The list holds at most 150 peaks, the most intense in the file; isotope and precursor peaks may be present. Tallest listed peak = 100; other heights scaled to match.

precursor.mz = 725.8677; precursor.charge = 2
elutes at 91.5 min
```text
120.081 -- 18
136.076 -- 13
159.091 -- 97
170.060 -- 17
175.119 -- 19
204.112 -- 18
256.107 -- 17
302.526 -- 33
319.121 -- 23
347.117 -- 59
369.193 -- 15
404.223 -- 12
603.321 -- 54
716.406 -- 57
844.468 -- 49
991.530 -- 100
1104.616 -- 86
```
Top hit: WC(cam)LFQLAQASAR
Match probability: 0.99
Not ruled out: n/a
Modified residues: carbamidomethylation on C2
Precursor mass error: +1.5 ppm
Cleavages seen: 7 of 11
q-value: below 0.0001
Order taken from the database: W1-C2, A7-Q8, A9-A11
Fragment annotation: 120.081 is Imm-F | 159.091 is Imm-W | 175.119 is y1+ | 319.121 is a2+ | 347.117 is b2+ | 404.223 is y4+ | 603.321 is y6+ | 716.406 is y7+ | 844.468 is y8+ | 991.530 is y9+ | 1104.616 is y10+

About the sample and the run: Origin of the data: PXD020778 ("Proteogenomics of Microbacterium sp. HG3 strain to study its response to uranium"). Species of origin: Microbacterium sp. Experimental condition: strain: HG3. Proteins were digested with trypsin. Instrument: Q Exactive HF.